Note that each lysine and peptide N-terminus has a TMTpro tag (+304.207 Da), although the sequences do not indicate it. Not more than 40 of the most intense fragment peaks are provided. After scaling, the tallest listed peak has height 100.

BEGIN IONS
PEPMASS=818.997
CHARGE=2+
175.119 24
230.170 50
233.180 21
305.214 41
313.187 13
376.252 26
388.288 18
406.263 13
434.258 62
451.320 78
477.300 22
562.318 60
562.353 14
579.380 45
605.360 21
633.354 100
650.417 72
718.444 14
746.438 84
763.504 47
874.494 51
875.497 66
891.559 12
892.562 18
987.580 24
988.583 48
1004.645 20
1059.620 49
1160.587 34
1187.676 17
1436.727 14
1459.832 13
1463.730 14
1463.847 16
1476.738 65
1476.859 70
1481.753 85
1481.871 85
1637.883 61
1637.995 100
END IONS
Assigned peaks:
m/z 451.320: y1 +K
m/z 579.380: y2 +Q
m/z 650.417: y3 +A
m/z 763.504: y4 +L
m/z 891.559: y5 +Q
m/z 1004.645: y6 +L
m/z 434.258: b1 +E
m/z 562.318: b2 +Q
m/z 633.354: b3 +A
m/z 746.438: b4 +L
m/z 874.494: b5 +Q
m/z 987.580: b6 +L
m/z 562.353: y2-NH3
m/z 406.263: a1
m/z 605.360: a3
m/z 718.444: a4
m/z 313.187: internal-QAL
m/z 305.214: tag ion
Peptide call: EQALQLAQK
Confidence: very strong
Also possible: nothing close
Calculated mass: 1635.9805 Da
Share of listed intensity explained: 46%
Cleavages seen: 8 of 8
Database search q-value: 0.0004
Taxon: Homo sapiens
Observed mass: 1635.979 Da

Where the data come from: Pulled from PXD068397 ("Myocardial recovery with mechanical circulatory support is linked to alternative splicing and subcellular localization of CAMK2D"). Source organism: Homo sapiens. The protease here was trypsin. Instrument for these spectra: Q Exactive HF-X. These are deconvoluted peaks, so an ion of higher charge, the precursor included, can appear at its 1+ m/z.